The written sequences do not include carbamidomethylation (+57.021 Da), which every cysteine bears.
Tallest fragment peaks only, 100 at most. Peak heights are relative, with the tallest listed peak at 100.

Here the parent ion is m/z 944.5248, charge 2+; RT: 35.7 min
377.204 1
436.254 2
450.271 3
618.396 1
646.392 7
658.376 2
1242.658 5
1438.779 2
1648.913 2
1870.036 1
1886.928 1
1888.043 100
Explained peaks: {"y3": 377.204, "y6": 658.376, "y12": 1242.658, "y14": 1438.779, "y16": 1648.913, "b4": 450.271, "b6": 646.392, "a6": 618.396, "prec": 1888.043}
Match: (-18.01)-EKPLPVPESIASPALTEK 40%
Precursor neutral mass: 1887.035 Da

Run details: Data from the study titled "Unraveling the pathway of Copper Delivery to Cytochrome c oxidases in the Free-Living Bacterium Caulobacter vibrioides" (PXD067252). The sample derives from Caulobacter vibrioides NA1000. Experimental condition: strain: NA1000; material: whole cells. Enzyme: trypsin. The experiment used timsTOF Pro as its mass spectrometer.